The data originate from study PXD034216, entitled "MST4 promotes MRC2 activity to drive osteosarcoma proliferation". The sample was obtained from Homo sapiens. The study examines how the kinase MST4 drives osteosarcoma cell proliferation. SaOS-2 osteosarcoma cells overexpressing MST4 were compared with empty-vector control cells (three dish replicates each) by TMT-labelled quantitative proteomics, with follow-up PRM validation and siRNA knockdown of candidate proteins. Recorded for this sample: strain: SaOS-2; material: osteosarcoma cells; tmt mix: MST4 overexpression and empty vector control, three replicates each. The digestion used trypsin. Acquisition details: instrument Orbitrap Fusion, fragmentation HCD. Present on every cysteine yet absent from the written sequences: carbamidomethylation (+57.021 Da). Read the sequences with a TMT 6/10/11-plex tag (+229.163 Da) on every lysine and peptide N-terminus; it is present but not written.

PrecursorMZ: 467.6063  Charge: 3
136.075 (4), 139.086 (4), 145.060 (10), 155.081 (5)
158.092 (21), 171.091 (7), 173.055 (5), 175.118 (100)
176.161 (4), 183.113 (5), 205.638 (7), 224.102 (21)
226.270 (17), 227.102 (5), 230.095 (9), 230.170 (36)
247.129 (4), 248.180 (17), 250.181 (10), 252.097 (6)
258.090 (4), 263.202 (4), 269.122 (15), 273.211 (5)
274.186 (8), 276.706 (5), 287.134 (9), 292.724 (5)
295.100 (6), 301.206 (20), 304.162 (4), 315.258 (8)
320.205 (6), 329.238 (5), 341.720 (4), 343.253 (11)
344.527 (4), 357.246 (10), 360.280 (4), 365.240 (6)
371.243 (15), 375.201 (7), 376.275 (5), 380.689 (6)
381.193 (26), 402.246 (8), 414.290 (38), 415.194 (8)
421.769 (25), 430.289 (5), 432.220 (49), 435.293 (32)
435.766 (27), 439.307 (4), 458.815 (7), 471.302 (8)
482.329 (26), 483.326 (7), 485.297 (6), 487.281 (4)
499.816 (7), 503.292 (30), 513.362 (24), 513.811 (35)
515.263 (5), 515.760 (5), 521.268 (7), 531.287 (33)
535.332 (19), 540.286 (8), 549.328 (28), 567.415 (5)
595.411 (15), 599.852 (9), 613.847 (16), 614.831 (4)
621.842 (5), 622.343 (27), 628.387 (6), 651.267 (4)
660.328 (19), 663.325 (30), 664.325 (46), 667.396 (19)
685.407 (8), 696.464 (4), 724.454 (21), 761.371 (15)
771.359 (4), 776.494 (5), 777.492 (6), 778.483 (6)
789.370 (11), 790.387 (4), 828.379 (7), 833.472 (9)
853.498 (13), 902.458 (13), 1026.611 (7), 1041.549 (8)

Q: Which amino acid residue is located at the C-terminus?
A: Arginine, written R.

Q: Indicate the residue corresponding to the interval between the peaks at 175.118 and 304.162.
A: A residue mass of 129.043, that of glutamate (E), matches the observed gap of 129.044.

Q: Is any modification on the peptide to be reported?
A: None.

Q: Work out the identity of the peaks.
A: y1-17 158.092; y1 175.118; cleaved tag 230.170; b2(2+) 250.181; y2-17 287.134; y2 304.162; a1 315.258; b1 343.253; b4(2+) 371.243; y3 375.201; y4-17 415.194; y4 432.220; b5(2+) 435.766; b2-17 482.329; b6(2+) 485.297; b7(2+) 513.811; y9-17(2+) 521.268; y5 531.287; b8(2+) 549.328; b3-17 595.411; b9(2+) 613.847; y6 660.328; b4-17 724.454; y7-18 771.359; y7 789.370; b5-17 853.498; y8 902.458; b7 1026.611

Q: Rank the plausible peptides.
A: LRLEEVGAER (99%)

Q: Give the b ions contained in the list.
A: b1, b2, b4, b5, b6, b7, b8 and b9.

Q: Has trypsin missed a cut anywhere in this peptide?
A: 1 found, after R2.

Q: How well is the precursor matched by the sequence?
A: Error in ppm: -1.1 (calculated m/z 467.6068).

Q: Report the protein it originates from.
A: Breast cancer metastasis-suppressor 1 (BRMS1, Q9HCU9), residues 88 to 97.